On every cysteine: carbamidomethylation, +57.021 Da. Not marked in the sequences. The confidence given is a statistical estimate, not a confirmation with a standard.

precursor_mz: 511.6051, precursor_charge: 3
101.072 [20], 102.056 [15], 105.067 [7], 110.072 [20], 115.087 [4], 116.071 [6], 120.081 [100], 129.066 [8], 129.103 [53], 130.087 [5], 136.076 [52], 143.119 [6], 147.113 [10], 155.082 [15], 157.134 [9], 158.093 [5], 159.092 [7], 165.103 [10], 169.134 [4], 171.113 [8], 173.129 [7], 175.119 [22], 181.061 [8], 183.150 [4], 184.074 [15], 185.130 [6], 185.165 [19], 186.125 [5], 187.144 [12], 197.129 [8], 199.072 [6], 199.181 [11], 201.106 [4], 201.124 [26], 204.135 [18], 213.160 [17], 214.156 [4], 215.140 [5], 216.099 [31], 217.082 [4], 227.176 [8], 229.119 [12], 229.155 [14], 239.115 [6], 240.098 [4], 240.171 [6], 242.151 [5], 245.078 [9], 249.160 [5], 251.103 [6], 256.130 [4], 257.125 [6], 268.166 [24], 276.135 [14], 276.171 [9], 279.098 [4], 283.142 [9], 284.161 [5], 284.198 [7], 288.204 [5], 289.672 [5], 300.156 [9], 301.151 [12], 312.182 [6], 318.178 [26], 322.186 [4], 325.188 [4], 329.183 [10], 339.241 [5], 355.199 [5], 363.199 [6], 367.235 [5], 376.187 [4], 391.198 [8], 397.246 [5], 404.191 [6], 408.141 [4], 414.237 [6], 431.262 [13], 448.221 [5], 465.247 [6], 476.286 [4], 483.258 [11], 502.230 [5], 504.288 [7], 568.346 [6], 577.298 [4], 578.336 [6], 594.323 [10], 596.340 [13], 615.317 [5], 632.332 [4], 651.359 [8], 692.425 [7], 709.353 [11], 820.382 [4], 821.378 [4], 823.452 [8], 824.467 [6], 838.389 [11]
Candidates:
1. SQLPGLVEDYLNGK [0.99]
Elemental formula: C68H109N17O23 | Calculated mass: 1531.7882 Da | Intensity explained: 39% | Bond coverage: 11 of 13 | Protein match: S-(hydroxymethyl)glutathione dehydrogenase (NCU06652, Q1K6M8) | Neutral mass: 1531.793 Da | Order not shown by the fragments: S1-Q2, P4-G5
Peak annotations:
y1 +K: 147.113
y2 +G: 204.135
y3 +N: 318.178
y4 +L: 431.262
y5 +Y: 594.323
y6 +D: 709.353
y7 +E: 838.389
b2 +SQ: 216.099
b3 +L: 329.183
b5 +PG: 483.258
b6 +L: 596.340
y1-H2O: 129.103
y1-NH3: 130.087
y2-H2O: 186.125
y3-NH3: 301.151
y4-NH3: 414.237
y5-NH3: 577.298
y7-H2O: 820.382
b2-NH3: 199.072
b5-H2O: 465.247
b6-H2O: 578.336
a6: 568.346
LPG internal: 268.166
PGLV internal: 367.235
YLN internal: 391.198
EDY internal: 408.141
YLNG internal: 448.221
imm Q: 101.072
imm E: 102.056
imm Y: 136.076

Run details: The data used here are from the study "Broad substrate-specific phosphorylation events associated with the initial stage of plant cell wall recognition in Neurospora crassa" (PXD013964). Sample source (organism): Neurospora crassa. Conditions of this sample: strain: FGSC 2489; genotype: wild type; medium: Vogel's salts, pre-grown on 2% sucrose; treatment: D-xylose; dose: 2 mM; time: 2 minute. The proteins underwent trypsin digestion. For these measurements the instrument was Q Exactive.